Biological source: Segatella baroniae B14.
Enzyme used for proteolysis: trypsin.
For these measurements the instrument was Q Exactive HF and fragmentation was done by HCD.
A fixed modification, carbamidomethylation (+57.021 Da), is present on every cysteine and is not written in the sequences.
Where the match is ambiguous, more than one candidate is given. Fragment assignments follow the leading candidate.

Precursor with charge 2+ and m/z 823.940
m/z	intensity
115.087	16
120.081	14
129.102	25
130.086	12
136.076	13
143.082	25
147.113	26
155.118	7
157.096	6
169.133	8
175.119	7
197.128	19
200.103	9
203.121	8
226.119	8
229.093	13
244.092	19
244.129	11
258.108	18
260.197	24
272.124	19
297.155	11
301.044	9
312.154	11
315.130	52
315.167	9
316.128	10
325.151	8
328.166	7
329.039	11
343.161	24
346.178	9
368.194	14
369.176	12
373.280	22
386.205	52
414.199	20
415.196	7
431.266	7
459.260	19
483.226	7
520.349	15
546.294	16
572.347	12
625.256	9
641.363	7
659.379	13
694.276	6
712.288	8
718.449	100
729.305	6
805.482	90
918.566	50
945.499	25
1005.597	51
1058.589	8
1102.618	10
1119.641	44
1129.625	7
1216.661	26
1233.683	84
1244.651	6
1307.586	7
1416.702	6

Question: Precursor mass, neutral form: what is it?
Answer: It comes to 1645.865 Da, via (m/z − 1.00728) × 2.

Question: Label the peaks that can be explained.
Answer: 147.113: y1 | 260.197: y2 | 373.280: y3 | 520.349: y4 | 718.449: y6 | 805.482: y7 | 918.566: y8 | 1005.597: y9 | 1119.641: y10 | 1233.683: y11 | 143.082: b2 | 258.108: b3 | 315.130: b4 | 414.199: b5 | 129.102: y1-H2O | 130.086: y1-NH3 | 1102.618: y10-NH3 | 1216.661: y11-NH3 | 625.256: b7-NH3 | 712.288: b8-NH3 | 115.087: a2 | 386.205: a5 | 157.096: int GV | 229.093: int NN | 244.092: int ADG | 272.124: int DGV | 297.155: int NSL-H2O | 315.167: int NSL | 328.166: int PTF-H2O | 343.161: int ADGV | 346.178: int PTF | 415.196: int VNNS | 459.260: int PTFL | 572.347: int PTFLL | 120.081: immonium F

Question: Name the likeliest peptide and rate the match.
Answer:
1) AADGVNNSLSPTFLLK - high, 99%
Another precursor seems to contribute: VMDGDAISVDQILDR/2 at m/z 823.91, with 175.119: y1 | 945.499: y8 | 1058.589: y9 | 1129.625: y10 | 1244.651: y11 | 1416.702: y13